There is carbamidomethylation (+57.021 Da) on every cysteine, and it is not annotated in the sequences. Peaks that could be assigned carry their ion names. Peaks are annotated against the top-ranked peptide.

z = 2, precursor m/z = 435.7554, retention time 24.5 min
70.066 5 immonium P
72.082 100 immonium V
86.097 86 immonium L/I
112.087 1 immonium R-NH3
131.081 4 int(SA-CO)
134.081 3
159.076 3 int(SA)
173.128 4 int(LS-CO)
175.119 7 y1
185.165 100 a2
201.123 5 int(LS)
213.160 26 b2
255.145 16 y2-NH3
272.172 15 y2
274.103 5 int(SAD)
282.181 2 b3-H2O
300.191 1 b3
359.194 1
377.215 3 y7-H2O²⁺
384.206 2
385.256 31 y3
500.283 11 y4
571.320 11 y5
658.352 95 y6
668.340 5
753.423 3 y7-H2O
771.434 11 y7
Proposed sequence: VLSADIPR
Probability: 99%
PTMs: none
Calculated mass: 869.4971 Da
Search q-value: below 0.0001
Source protein: Xaa-Pro aminopeptidase (pepP, Q1DAR8)
Organism: Myxococcus xanthus
Residues whose order the peaks leave open: none

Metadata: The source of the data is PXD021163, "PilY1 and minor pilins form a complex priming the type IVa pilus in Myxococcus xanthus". The sample was prepared from Myxococcus xanthus DK 1622. Conditions of this sample: strain: DK1622 derivative. For digestion, trypsin was used. The experiment used Q Exactive as its mass spectrometer.